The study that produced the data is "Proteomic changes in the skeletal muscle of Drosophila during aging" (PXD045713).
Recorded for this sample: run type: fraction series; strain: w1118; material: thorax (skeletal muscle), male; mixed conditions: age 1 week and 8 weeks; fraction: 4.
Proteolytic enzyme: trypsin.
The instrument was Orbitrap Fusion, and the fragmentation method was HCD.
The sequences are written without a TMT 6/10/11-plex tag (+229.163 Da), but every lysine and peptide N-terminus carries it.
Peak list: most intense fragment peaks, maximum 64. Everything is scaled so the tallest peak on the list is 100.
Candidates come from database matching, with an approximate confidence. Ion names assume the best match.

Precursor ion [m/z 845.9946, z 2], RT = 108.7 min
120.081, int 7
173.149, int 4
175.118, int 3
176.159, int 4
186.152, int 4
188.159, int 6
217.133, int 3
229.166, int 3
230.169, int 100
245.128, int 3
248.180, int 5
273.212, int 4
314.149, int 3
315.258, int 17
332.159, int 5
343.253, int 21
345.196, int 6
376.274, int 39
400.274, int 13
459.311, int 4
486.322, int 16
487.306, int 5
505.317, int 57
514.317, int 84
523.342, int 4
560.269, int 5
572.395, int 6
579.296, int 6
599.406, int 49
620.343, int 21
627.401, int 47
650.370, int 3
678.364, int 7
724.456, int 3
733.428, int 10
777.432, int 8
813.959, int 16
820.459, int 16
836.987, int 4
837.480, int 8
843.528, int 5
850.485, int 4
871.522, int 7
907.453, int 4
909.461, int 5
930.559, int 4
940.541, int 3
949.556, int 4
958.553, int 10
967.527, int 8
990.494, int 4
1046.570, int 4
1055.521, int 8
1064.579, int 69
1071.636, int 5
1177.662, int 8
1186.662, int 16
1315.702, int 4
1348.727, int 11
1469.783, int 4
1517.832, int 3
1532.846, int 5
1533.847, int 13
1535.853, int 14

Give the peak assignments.
230.17: intact tag, 514.32: b3, 1064.58: y7, 505.32: y2, 599.41: a4, 627.40: b4, 376.27: y1, 620.34: y3, 343.25: b1, 315.26: a1, 820.46: y5, 486.32: a3, 1186.66: b9, 400.27: b2, 1348.73: y10, 733.43: y4, 958.55: b7, 967.53: y6, 837.48: parent-NH3++, 1177.66: y8, 871.52: b6, 120.08: imm(F), 487.31: y2-H2O, 843.53: a6, 1071.64: b8, 560.27: int PFSID, 332.16: int PFS, 1046.57: y7-H2O, 930.56: a7, 1315.70: b10, 836.99: parent-H2O++, 724.46: b5, 314.15: int PFS-H2O, 245.13: int PF, 940.54: b7-H2O, 217.13: int PF-CO

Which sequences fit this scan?
LGNLPFSIDEK
How sure: firm

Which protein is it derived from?
2-oxoglutarate and iron-dependent oxygenase JMJD4 homolog (JMJD4, Q9VJ97), residues 246 to 256.